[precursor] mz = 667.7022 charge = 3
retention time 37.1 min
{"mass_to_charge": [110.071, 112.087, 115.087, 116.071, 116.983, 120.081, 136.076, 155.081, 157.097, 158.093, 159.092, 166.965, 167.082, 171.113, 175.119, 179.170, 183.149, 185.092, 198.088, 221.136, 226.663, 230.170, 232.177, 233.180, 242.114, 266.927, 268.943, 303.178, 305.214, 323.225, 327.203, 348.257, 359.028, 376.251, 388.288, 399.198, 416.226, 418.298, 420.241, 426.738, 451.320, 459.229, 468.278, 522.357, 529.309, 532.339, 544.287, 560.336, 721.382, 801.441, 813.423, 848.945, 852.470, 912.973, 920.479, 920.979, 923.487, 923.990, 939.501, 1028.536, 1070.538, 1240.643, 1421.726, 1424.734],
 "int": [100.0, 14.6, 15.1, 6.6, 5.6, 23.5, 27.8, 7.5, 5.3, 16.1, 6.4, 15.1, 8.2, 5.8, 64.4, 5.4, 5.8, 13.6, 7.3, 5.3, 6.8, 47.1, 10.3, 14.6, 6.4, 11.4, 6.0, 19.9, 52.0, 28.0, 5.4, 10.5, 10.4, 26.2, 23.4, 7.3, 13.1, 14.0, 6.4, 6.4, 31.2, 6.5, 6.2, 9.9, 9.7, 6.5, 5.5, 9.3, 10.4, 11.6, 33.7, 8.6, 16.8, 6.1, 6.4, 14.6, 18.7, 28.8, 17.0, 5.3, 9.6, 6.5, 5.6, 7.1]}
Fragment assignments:
175.119,y1 +R
416.226,y4 +PGS
529.309,y5 +L
544.287,y10 2+
721.382,y14 2+
813.423,y16 2+ +PS
376.251,b1 +(tmtpro)-A
560.336,b3 +PS
801.441,b6 +PSG
158.093,y1-NH3
399.198,y4-NH3
852.470,y8-NH3
426.738,y8-NH3 2+
939.501,y9-NH3
1070.538,y10-NH3
1240.643,y12-NH3
1424.734,y14-NH3
348.257,a1
532.339,a3
242.114,internal PSG
112.087,Imm-R-NH3
305.214,whole tag
Putative IDs:
  (tmtpro)-APSPSGLMSPSRLPGSR: strong
Theoretical neutral mass: 2000.0798 Da
Error: +2.5 ppm
Backbone bonds with an ion: 7 of 16
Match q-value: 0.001
From protein: Calmodulin-regulated spectrin-associated protein 3 (CAMSAP3, Q9P1Y5)
Protein's organism: Homo sapiens

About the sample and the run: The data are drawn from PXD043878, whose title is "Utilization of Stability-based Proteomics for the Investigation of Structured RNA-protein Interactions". Material from Homo sapiens was analysed. Digested with trypsin. Run on Orbitrap Exploris 480, fragmented with HCD.